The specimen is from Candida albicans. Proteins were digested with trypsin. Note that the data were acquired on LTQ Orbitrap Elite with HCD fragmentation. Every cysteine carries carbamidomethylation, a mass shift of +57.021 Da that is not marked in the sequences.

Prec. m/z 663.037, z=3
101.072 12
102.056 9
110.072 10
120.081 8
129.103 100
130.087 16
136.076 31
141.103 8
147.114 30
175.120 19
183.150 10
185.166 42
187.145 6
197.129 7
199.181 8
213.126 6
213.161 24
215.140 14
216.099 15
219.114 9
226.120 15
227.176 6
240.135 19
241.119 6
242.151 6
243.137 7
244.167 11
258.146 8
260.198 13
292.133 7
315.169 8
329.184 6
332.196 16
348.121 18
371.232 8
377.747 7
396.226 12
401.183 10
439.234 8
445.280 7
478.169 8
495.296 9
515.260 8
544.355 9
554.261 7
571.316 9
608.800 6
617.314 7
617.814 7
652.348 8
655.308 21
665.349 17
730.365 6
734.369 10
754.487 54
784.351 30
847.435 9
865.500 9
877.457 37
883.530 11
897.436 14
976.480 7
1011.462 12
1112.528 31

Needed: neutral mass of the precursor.
Taking the proton mass 1.00728 off the m/z and then multiplying by 3 gives 1986.089 Da.

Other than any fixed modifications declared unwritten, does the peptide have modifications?
No.

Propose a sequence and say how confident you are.
KEIEAYQNKEPLGQVLK
Confidence: secure

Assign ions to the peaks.
- 101.072: Q immonium
- 102.056: E immonium
- 129.103: y1-H2O
- 130.087: y1-NH3
- 136.076: Y immonium
- 147.114: y1
- 240.135: b2-H2O
- 241.119: b2-NH3
- 244.167: y4²⁺
- 258.146: b2
- 260.198: y2
- 371.232: b3
- 377.747: y7²⁺
- 396.226: PLGQ internal
- 495.296: PLGQV internal
- 571.316: b5
- 608.800: b10-NH3²⁺
- 617.314: b10²⁺
- 617.814: b10²⁺ iso1
- 734.369: b6
- 754.487: y7
- 883.530: y8
- 976.480: b8

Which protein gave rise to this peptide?
Glycine cleavage system P protein (GCV2, A0A1D8PE97), residues 916 to 932.

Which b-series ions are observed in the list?
b2, b3, b5, b6, b8 and b10.

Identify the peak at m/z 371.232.
Identity of m/z 371.232: b3 - the first 3 residues (KEI), charge 1+.